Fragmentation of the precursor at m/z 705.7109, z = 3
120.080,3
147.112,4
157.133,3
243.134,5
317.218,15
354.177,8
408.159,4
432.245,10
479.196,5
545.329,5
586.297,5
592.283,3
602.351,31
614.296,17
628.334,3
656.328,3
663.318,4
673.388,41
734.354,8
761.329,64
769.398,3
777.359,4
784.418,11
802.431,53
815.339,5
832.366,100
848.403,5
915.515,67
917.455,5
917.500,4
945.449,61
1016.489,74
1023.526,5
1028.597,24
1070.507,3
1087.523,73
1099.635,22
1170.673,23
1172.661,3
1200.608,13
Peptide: PAANPYM(+15.99)ALAAILEAGLDGIK
Match probability: 99%
Also possible: none in contention
Mods: oxidation on M7
Chemical formula: C95H155N23O29S
Calculated mass: 2114.1082 Da
Bond coverage: 15 of 20
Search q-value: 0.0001
Cleavage: one end was not made by the enzyme
Ions assigned:
120.080,3 "unassigned"
147.112,4 "y1"
157.133,3 "unassigned"
243.134,5 "int. LE"
317.218,15 "y3"
354.177,8 "b4"
408.159,4 "int. PYM(+15.99)"
432.245,10 "y4"
479.196,5 "int. PYM(+15.99)A"
545.329,5 "y5"
586.297,5 "a6"
592.283,3 "int. PYM(+15.99)AL"
602.351,31 "y6"
614.296,17 "b6"
628.334,3 "unassigned"
656.328,3 "unassigned"
663.318,4 "int. PYM(+15.99)ALA"
673.388,41 "y7"
734.354,8 "unassigned"
761.329,64 "b7"
769.398,3 "unassigned"
777.359,4 "unassigned"
784.418,11 "y8-H2O"
802.431,53 "y8"
815.339,5 "b8-NH3"
832.366,100 "b8"
848.403,5 "unassigned"
915.515,67 "y9"
917.455,5 "a9"
917.500,4 "unassigned"
945.449,61 "b9"
1016.489,74 "b10"
1023.526,5 "b11-CH4SO"
1028.597,24 "y10"
1070.507,3 "b11-NH3"
1087.523,73 "b11"
1099.635,22 "y11"
1170.673,23 "y12"
1172.661,3 "unassigned"
1200.608,13 "b12"

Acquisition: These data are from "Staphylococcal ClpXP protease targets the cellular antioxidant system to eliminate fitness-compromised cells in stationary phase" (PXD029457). The sample under study is from Staphylococcus aureus. Proteolytic enzyme: trypsin. The instrument was Orbitrap Fusion Lumos.